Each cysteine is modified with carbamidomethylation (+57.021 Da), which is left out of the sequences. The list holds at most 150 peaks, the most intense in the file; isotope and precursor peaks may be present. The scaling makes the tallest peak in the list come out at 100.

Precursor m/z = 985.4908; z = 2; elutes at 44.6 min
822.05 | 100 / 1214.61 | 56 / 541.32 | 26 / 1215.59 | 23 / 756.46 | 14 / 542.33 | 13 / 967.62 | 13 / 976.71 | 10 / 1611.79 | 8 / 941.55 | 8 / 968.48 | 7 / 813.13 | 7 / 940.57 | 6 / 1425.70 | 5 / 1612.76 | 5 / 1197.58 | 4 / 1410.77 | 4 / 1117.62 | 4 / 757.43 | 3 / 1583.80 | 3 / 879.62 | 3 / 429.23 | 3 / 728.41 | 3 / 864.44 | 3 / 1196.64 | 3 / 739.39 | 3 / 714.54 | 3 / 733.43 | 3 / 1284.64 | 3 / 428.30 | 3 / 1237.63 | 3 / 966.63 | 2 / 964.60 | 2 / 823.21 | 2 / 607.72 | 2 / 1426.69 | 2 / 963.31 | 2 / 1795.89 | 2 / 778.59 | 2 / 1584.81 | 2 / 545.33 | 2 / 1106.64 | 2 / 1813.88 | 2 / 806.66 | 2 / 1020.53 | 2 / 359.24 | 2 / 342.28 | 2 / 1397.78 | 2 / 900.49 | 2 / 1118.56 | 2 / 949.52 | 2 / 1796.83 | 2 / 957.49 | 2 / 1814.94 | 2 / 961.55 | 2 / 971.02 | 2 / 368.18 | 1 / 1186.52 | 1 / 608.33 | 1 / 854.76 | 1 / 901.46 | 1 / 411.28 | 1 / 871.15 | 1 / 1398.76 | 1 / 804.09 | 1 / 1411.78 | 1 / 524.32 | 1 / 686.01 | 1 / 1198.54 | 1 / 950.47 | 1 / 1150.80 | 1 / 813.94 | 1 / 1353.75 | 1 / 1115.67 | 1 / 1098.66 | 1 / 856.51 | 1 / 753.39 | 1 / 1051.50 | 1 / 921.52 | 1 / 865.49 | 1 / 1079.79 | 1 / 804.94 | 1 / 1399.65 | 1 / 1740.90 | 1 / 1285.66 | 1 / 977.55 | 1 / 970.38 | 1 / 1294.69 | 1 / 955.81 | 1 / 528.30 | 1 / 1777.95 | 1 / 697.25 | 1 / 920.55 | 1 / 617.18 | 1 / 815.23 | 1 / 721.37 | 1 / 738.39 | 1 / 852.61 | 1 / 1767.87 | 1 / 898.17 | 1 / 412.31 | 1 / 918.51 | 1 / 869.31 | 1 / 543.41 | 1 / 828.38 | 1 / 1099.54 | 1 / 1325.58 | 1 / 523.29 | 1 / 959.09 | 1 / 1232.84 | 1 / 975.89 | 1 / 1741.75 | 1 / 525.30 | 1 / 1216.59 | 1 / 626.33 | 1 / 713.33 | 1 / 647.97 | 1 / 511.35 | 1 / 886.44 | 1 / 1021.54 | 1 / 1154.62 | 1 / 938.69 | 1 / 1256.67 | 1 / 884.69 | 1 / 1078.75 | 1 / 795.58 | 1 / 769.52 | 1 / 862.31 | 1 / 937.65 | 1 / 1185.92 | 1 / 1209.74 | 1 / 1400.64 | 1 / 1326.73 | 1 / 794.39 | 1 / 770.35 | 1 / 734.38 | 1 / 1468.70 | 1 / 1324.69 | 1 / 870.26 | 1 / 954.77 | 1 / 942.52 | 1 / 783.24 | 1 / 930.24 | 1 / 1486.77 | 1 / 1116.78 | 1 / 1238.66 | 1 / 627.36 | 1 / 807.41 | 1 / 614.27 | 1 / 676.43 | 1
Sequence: LVDSQGRPPGVMGMWPSR, 0.99
Modifications: none
Mass error: +0.4 ppm
Cleavages seen: 10 of 17
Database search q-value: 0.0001
Neutral mass: 1968.967 Da
What each peak is:
733.43	y6
864.44	y7
1117.62	y10
1214.61	y11
607.72	y11++
714.54	y13++
822.05	y15++
879.62	y16++
756.46	b7
1237.63	b12
1425.70	b14
1611.79	b15
1795.89	b17
1196.64	y11-H2O
1197.58	y11-NH3
1410.77	y13-NH3
813.13	y15-H2O++
739.39	b7-NH3
728.41	a7
1583.80	a15
976.71	parent-H2O++
734.38	y6 13C
757.43	b7 13C
865.49	y7 13C
1118.56	y10 13C
1198.54	y11-NH3 13C
1215.59	y11 13C
1238.66	b12 13C
1411.78	y13-NH3 13C
1426.69	b14 13C
1612.76	b15 13C
1796.83	b17 13C

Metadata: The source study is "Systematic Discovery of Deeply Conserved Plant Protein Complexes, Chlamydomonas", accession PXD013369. Species of origin: Chlamydomonas reinhardtii. The sample: run type: fraction series; material: whole cells; fraction: 50. Cleavage enzyme: trypsin. The fragments were produced by CID. Fragment masses are of low resolution, good to about 0.5 m/z.